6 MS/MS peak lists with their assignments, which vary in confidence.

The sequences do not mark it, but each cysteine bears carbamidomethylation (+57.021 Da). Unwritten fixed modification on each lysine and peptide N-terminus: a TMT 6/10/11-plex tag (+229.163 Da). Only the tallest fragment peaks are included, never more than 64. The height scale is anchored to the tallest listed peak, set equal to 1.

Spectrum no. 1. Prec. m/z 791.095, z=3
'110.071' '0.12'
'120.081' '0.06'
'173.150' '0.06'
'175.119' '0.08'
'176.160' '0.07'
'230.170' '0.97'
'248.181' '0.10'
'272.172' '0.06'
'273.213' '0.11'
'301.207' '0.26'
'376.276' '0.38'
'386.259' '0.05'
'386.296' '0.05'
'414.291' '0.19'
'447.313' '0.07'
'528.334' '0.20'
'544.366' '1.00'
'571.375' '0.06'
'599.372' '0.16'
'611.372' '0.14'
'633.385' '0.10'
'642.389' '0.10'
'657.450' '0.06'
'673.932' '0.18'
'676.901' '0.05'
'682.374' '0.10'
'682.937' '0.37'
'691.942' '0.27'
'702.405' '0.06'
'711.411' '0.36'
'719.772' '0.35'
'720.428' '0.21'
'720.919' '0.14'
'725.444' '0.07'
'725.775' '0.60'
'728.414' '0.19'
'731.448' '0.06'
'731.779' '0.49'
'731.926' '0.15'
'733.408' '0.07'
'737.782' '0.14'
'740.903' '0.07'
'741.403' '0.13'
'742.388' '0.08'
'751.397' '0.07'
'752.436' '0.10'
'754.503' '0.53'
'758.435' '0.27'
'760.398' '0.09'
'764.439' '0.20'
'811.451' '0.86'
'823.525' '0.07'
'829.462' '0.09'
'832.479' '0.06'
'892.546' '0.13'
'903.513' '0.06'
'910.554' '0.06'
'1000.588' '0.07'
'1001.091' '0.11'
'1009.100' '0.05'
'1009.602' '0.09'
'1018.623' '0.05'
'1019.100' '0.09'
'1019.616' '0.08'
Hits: {"ALNAET(ph)PKSS(ph)PLPAK": "98%"}
Peak labels:
'110.071' '0.12' = unassigned
'120.081' '0.06' = unassigned
'173.150' '0.06' = unassigned
'175.119' '0.08' = unassigned
'176.160' '0.07' = unassigned
'230.170' '0.97' = intact tag
'248.181' '0.10' = unassigned
'272.172' '0.06' = unassigned
'273.213' '0.11' = a1
'301.207' '0.26' = b1
'376.276' '0.38' = y1
'386.259' '0.05' = unassigned
'386.296' '0.05' = a2
'414.291' '0.19' = b2
'447.313' '0.07' = y2
'528.334' '0.20' = b3
'544.366' '1.00' = y3
'571.375' '0.06' = a4
'599.372' '0.16' = b4
'611.372' '0.14' = unassigned
'633.385' '0.10' = b8-H3PO4++
'642.389' '0.10' = unassigned
'657.450' '0.06' = y4
'673.932' '0.18' = unassigned
'676.901' '0.05' = b9-H3PO4++
'682.374' '0.10' = b8++
'682.937' '0.37' = y9-H3PO4++
'691.942' '0.27' = unassigned
'702.405' '0.06' = unassigned
'711.411' '0.36' = unassigned
'719.772' '0.35' = unassigned
'720.428' '0.21' = unassigned
'720.919' '0.14' = unassigned
'725.444' '0.07' = unassigned
'725.775' '0.60' = unassigned
'728.414' '0.19' = b5
'731.448' '0.06' = unassigned
'731.779' '0.49' = unassigned
'731.926' '0.15' = y9++
'733.408' '0.07' = unassigned
'737.782' '0.14' = unassigned
'740.903' '0.07' = unassigned
'741.403' '0.13' = unassigned
'742.388' '0.08' = unassigned
'751.397' '0.07' = unassigned
'752.436' '0.10' = unassigned
'754.503' '0.53' = y5
'758.435' '0.27' = parent-H3PO4+++
'760.398' '0.09' = b10-H3PO4++
'764.439' '0.20' = unassigned
'811.451' '0.86' = b6-H3PO4
'823.525' '0.07' = y6-H3PO4
'829.462' '0.09' = unassigned
'832.479' '0.06' = unassigned
'892.546' '0.13' = unassigned
'903.513' '0.06' = unassigned
'910.554' '0.06' = y7-H3PO4
'1000.588' '0.07' = unassigned
'1001.091' '0.11' = unassigned
'1009.100' '0.05' = unassigned
'1009.602' '0.09' = unassigned
'1018.623' '0.05' = unassigned
'1019.100' '0.09' = unassigned
'1019.616' '0.08' = unassigned

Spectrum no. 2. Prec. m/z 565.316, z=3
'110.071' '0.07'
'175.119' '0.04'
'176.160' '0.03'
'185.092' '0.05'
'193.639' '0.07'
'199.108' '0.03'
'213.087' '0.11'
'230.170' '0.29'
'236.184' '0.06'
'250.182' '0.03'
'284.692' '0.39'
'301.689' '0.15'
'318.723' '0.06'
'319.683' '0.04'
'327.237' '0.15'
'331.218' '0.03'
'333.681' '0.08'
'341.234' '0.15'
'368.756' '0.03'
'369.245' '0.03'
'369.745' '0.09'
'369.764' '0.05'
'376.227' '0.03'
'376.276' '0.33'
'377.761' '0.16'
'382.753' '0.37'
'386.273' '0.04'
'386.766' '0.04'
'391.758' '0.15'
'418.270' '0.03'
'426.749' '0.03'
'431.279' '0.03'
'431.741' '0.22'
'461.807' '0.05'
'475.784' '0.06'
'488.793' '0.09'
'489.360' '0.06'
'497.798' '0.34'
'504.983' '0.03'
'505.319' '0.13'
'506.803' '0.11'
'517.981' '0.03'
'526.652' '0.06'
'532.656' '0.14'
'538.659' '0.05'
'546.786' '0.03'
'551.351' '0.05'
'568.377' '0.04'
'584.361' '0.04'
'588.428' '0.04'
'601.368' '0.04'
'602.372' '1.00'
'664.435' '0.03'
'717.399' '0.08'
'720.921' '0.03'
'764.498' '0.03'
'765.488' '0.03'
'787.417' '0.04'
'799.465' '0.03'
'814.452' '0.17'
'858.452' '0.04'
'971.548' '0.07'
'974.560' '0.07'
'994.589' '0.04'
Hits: {"RLS(ph)LTPDPEK": "99%"}
Peak labels:
'110.071' '0.07' = unassigned
'175.119' '0.04' = unassigned
'176.160' '0.03' = unassigned
'185.092' '0.05' = internal PD-CO
'193.639' '0.07' = b1++
'199.108' '0.03' = internal TP
'213.087' '0.11' = internal PD
'230.170' '0.29' = intact tag
'236.184' '0.06' = unassigned
'250.182' '0.03' = b2++
'284.692' '0.39' = b3-H3PO4++
'301.689' '0.15' = y3++
'318.723' '0.06' = unassigned
'319.683' '0.04' = unassigned
'327.237' '0.15' = unassigned
'331.218' '0.03' = unassigned
'333.681' '0.08' = b3++
'341.234' '0.15' = b4-H3PO4++
'368.756' '0.03' = unassigned
'369.245' '0.03' = unassigned
'369.745' '0.09' = unassigned
'369.764' '0.05' = unassigned
'376.227' '0.03' = unassigned
'376.276' '0.33' = y1
'377.761' '0.16' = unassigned
'382.753' '0.37' = unassigned
'386.273' '0.04' = b1
'386.766' '0.04' = unassigned
'391.758' '0.15' = b5-H3PO4++
'418.270' '0.03' = unassigned
'426.749' '0.03' = unassigned
'431.279' '0.03' = unassigned
'431.741' '0.22' = b5-H2O++
'461.807' '0.05' = unassigned
'475.784' '0.06' = unassigned
'488.793' '0.09' = unassigned
'489.360' '0.06' = unassigned
'497.798' '0.34' = b7-H3PO4++
'504.983' '0.03' = unassigned
'505.319' '0.13' = y2
'506.803' '0.11' = unassigned
'517.981' '0.03' = unassigned
'526.652' '0.06' = unassigned
'532.656' '0.14' = parent-H3PO4+++
'538.659' '0.05' = unassigned
'546.786' '0.03' = b7++
'551.351' '0.05' = unassigned
'568.377' '0.04' = b3-H3PO4
'584.361' '0.04' = y3-H2O
'588.428' '0.04' = unassigned
'601.368' '0.04' = unassigned
'602.372' '1.00' = y3
'664.435' '0.03' = unassigned
'717.399' '0.08' = y4
'720.921' '0.03' = unassigned
'764.498' '0.03' = unassigned
'765.488' '0.03' = unassigned
'787.417' '0.04' = unassigned
'799.465' '0.03' = unassigned
'814.452' '0.17' = y5
'858.452' '0.04' = unassigned
'971.548' '0.07' = unassigned
'974.560' '0.07' = unassigned
'994.589' '0.04' = b7-H3PO4

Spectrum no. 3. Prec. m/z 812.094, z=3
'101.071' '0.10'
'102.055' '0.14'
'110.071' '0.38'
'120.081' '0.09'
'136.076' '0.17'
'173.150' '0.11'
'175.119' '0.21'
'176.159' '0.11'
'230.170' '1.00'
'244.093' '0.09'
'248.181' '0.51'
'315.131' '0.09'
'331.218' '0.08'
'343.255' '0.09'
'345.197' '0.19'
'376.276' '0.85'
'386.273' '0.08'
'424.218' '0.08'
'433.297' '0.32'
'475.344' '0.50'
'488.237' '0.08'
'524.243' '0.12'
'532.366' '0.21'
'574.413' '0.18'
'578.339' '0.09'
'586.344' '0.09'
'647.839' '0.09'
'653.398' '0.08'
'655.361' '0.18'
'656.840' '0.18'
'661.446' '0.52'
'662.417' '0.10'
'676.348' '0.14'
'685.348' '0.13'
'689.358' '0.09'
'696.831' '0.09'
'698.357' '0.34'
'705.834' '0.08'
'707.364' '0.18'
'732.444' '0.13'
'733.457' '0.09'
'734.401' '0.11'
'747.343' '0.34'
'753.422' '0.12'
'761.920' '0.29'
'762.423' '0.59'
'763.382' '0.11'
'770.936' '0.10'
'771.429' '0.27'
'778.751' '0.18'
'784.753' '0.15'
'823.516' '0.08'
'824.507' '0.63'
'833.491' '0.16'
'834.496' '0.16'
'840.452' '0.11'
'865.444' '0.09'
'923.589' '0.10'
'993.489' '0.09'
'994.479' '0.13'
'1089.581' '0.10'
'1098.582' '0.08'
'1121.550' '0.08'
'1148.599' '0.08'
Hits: {"RPTSASSS(ph)PTETVYSVVK": "55%", "RPTSASS(ph)SPTETVYSVVK": "15%", "RPTSAS(ph)SSPTETVYSVVK": "10%", "something unlisted": "20%"}
Peak labels (first sequence):
'101.071' '0.10' = unassigned
'102.055' '0.14' = immonium E
'110.071' '0.38' = unassigned
'120.081' '0.09' = unassigned
'136.076' '0.17' = immonium Y
'173.150' '0.11' = unassigned
'175.119' '0.21' = unassigned
'176.159' '0.11' = unassigned
'230.170' '1.00' = intact tag
'244.093' '0.09' = unassigned
'248.181' '0.51' = unassigned
'315.131' '0.09' = unassigned
'331.218' '0.08' = unassigned
'343.255' '0.09' = unassigned
'345.197' '0.19' = unassigned
'376.276' '0.85' = y1
'386.273' '0.08' = b1
'424.218' '0.08' = unassigned
'433.297' '0.32' = unassigned
'475.344' '0.50' = y2
'488.237' '0.08' = unassigned
'524.243' '0.12' = unassigned
'532.366' '0.21' = unassigned
'574.413' '0.18' = y3
'578.339' '0.09' = unassigned
'586.344' '0.09' = unassigned
'647.839' '0.09' = unassigned
'653.398' '0.08' = b4-H2O
'655.361' '0.18' = unassigned
'656.840' '0.18' = b11-H3PO4++
'661.446' '0.52' = y4
'662.417' '0.10' = unassigned
'676.348' '0.14' = unassigned
'685.348' '0.13' = unassigned
'689.358' '0.09' = unassigned
'696.831' '0.09' = b11-H2O++
'698.357' '0.34' = unassigned
'705.834' '0.08' = b11++
'707.364' '0.18' = b12-H3PO4++
'732.444' '0.13' = unassigned
'733.457' '0.09' = unassigned
'734.401' '0.11' = unassigned
'747.343' '0.34' = b12-H2O++
'753.422' '0.12' = unassigned
'761.920' '0.29' = unassigned
'762.423' '0.59' = unassigned
'763.382' '0.11' = unassigned
'770.936' '0.10' = unassigned
'771.429' '0.27' = unassigned
'778.751' '0.18' = unassigned
'784.753' '0.15' = unassigned
'823.516' '0.08' = unassigned
'824.507' '0.63' = y5
'833.491' '0.16' = unassigned
'834.496' '0.16' = unassigned
'840.452' '0.11' = unassigned
'865.444' '0.09' = unassigned
'923.589' '0.10' = y6
'993.489' '0.09' = unassigned
'994.479' '0.13' = unassigned
'1089.581' '0.10' = unassigned
'1098.582' '0.08' = unassigned
'1121.550' '0.08' = unassigned
'1148.599' '0.08' = unassigned

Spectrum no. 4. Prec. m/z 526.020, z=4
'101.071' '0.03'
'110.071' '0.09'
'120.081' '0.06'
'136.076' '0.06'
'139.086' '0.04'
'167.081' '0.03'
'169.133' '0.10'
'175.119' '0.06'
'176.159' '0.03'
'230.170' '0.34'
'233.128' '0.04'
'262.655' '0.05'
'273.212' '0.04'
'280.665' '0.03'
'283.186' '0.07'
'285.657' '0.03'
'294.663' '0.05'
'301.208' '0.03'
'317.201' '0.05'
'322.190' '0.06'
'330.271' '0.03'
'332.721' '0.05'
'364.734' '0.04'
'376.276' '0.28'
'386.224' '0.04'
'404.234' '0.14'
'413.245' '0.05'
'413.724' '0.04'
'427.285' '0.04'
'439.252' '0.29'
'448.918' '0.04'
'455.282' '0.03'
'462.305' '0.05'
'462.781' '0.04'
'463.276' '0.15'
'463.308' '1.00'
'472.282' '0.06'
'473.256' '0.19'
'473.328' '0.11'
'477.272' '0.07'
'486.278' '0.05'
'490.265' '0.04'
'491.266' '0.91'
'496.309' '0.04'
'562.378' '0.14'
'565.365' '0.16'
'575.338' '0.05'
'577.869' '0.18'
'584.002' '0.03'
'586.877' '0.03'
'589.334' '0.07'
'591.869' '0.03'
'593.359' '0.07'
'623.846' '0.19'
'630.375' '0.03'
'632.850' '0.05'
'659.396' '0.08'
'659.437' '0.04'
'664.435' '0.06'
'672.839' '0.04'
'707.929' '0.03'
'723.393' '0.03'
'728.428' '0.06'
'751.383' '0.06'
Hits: {"SSSPYS(ph)KS(ph)PVSK": "80%", "SSS(ph)PYSKS(ph)PVSK": "10%", "SSSPY(ph)SKS(ph)PVSK": "5%"}
Peak labels (first sequence):
'101.071' '0.03' = unassigned
'110.071' '0.09' = unassigned
'120.081' '0.06' = unassigned
'136.076' '0.06' = immonium Y
'139.086' '0.04' = unassigned
'167.081' '0.03' = unassigned
'169.133' '0.10' = unassigned
'175.119' '0.06' = unassigned
'176.159' '0.03' = unassigned
'230.170' '0.34' = intact tag
'233.128' '0.04' = unassigned
'262.655' '0.05' = unassigned
'273.212' '0.04' = unassigned
'280.665' '0.03' = unassigned
'283.186' '0.07' = unassigned
'285.657' '0.03' = unassigned
'294.663' '0.05' = unassigned
'301.208' '0.03' = unassigned
'317.201' '0.05' = b1
'322.190' '0.06' = unassigned
'330.271' '0.03' = unassigned
'332.721' '0.05' = unassigned
'364.734' '0.04' = unassigned
'376.276' '0.28' = y1
'386.224' '0.04' = b2-H2O
'404.234' '0.14' = b2
'413.245' '0.05' = unassigned
'413.724' '0.04' = unassigned
'427.285' '0.04' = unassigned
'439.252' '0.29' = unassigned
'448.918' '0.04' = unassigned
'455.282' '0.03' = unassigned
'462.305' '0.05' = unassigned
'462.781' '0.04' = unassigned
'463.276' '0.15' = a3
'463.308' '1.00' = y2
'472.282' '0.06' = unassigned
'473.256' '0.19' = b3-H2O
'473.328' '0.11' = unassigned
'477.272' '0.07' = unassigned
'486.278' '0.05' = unassigned
'490.265' '0.04' = unassigned
'491.266' '0.91' = b3
'496.309' '0.04' = unassigned
'562.378' '0.14' = y3
'565.365' '0.16' = unassigned
'575.338' '0.05' = unassigned
'577.869' '0.18' = unassigned
'584.002' '0.03' = unassigned
'586.877' '0.03' = unassigned
'589.334' '0.07' = b7-H3PO4++
'591.869' '0.03' = unassigned
'593.359' '0.07' = unassigned
'623.846' '0.19' = unassigned
'630.375' '0.03' = unassigned
'632.850' '0.05' = unassigned
'659.396' '0.08' = unassigned
'659.437' '0.04' = unassigned
'664.435' '0.06' = unassigned
'672.839' '0.04' = b8-H3PO4++
'707.929' '0.03' = unassigned
'723.393' '0.03' = unassigned
'728.428' '0.06' = unassigned
'751.383' '0.06' = b5

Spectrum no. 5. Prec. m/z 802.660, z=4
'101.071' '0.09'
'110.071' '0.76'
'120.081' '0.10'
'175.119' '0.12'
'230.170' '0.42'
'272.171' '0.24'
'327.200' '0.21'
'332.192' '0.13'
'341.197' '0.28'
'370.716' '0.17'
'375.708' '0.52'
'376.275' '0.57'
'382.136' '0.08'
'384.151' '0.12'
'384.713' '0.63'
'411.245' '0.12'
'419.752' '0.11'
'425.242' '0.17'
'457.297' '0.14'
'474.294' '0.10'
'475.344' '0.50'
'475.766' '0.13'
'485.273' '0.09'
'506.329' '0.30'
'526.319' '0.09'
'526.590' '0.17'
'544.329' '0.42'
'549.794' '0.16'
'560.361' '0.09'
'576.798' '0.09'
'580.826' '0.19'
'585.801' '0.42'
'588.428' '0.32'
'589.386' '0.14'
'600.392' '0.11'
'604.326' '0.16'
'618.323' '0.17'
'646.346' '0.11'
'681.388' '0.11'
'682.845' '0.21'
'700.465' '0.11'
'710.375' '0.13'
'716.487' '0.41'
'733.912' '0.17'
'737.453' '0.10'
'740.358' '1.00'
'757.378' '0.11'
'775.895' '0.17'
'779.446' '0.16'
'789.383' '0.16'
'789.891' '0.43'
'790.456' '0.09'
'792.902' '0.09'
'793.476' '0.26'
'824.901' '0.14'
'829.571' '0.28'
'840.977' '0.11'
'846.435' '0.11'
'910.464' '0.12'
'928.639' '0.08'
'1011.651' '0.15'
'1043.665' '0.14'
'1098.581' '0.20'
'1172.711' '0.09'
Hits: {"GGISHSVTSDMQTIEQES(ph)PTLAKPR": "90%", "GGISHS(ph)VTSDMQTIEQESPTLAKPR": "5%"}
Peak labels (first sequence):
'101.071' '0.09' = immonium Q
'110.071' '0.76' = immonium H
'120.081' '0.10' = unassigned
'175.119' '0.12' = y1
'230.170' '0.42' = intact tag
'272.171' '0.24' = y2
'327.200' '0.21' = unassigned
'332.192' '0.13' = b5-H2O++
'341.197' '0.28' = b5++
'370.716' '0.17' = unassigned
'375.708' '0.52' = b6-H2O++
'376.275' '0.57' = unassigned
'382.136' '0.08' = unassigned
'384.151' '0.12' = unassigned
'384.713' '0.63' = b6++
'411.245' '0.12' = unassigned
'419.752' '0.11' = unassigned
'425.242' '0.17' = b7-H2O++
'457.297' '0.14' = b3
'474.294' '0.10' = unassigned
'475.344' '0.50' = unassigned
'475.766' '0.13' = b8-H2O++
'485.273' '0.09' = unassigned
'506.329' '0.30' = y7++
'526.319' '0.09' = b4-H2O
'526.590' '0.17' = unassigned
'544.329' '0.42' = b4
'549.794' '0.16' = unassigned
'560.361' '0.09' = unassigned
'576.798' '0.09' = b10-H2O++
'580.826' '0.19' = y8-H2O++
'585.801' '0.42' = b10++
'588.428' '0.32' = unassigned
'589.386' '0.14' = unassigned
'600.392' '0.11' = unassigned
'604.326' '0.16' = unassigned
'618.323' '0.17' = unassigned
'646.346' '0.11' = unassigned
'681.388' '0.11' = b5
'682.845' '0.21' = unassigned
'700.465' '0.11' = y4
'710.375' '0.13' = unassigned
'716.487' '0.41' = unassigned
'733.912' '0.17' = y11-H3PO4++
'737.453' '0.10' = unassigned
'740.358' '1.00' = unassigned
'757.378' '0.11' = unassigned
'775.895' '0.17' = unassigned
'779.446' '0.16' = unassigned
'789.383' '0.16' = unassigned
'789.891' '0.43' = unassigned
'790.456' '0.09' = y12-H3PO4++
'792.902' '0.09' = unassigned
'793.476' '0.26' = unassigned
'824.901' '0.14' = unassigned
'829.571' '0.28' = unassigned
'840.977' '0.11' = y13-H3PO4++
'846.435' '0.11' = unassigned
'910.464' '0.12' = unassigned
'928.639' '0.08' = unassigned
'1011.651' '0.15' = y7
'1043.665' '0.14' = unassigned
'1098.581' '0.20' = unassigned
'1172.711' '0.09' = unassigned

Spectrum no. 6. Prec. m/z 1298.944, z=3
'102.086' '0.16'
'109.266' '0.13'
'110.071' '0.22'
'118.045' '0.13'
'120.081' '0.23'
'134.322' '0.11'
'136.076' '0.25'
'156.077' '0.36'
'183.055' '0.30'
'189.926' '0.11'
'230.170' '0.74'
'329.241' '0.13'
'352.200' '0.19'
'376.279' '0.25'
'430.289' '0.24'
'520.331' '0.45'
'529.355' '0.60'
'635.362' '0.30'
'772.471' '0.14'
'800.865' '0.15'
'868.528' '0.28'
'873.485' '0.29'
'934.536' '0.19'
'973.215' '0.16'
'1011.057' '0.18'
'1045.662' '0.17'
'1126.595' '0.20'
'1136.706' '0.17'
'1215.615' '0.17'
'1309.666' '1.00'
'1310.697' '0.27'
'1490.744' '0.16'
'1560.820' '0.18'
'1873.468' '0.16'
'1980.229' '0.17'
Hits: {"VTVPSCPSS(ph)PCSSVTSSTENLVPDYWIDGSK": "50%", "VTVPSCPS(ph)SPCSSVTSSTENLVPDYWIDGSK": "15%", "something unlisted": "35%"}
Peak labels (first sequence):
'102.086' '0.16' = unassigned
'109.266' '0.13' = unassigned
'110.071' '0.22' = unassigned
'118.045' '0.13' = unassigned
'120.081' '0.23' = unassigned
'134.322' '0.11' = unassigned
'136.076' '0.25' = immonium Y
'156.077' '0.36' = unassigned
'183.055' '0.30' = unassigned
'189.926' '0.11' = unassigned
'230.170' '0.74' = intact tag
'329.241' '0.13' = b1
'352.200' '0.19' = unassigned
'376.279' '0.25' = y1
'430.289' '0.24' = b2
'520.331' '0.45' = y3
'529.355' '0.60' = b3
'635.362' '0.30' = y4
'772.471' '0.14' = unassigned
'800.865' '0.15' = unassigned
'868.528' '0.28' = unassigned
'873.485' '0.29' = b6
'934.536' '0.19' = y6
'973.215' '0.16' = unassigned
'1011.057' '0.18' = unassigned
'1045.662' '0.17' = unassigned
'1126.595' '0.20' = b9-H3PO4
'1136.706' '0.17' = unassigned
'1215.615' '0.17' = unassigned
'1309.666' '1.00' = y9
'1310.697' '0.27' = unassigned
'1490.744' '0.16' = unassigned
'1560.820' '0.18' = unassigned
'1873.468' '0.16' = unassigned
'1980.229' '0.17' = unassigned

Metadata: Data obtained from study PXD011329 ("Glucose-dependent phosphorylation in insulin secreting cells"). organism=Rattus norvegicus. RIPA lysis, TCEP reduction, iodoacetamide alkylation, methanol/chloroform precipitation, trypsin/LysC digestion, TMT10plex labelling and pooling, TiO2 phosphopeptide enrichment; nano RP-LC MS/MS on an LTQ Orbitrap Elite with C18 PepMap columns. Proteolysis was carried out with trypsin. Run on LTQ Orbitrap Elite.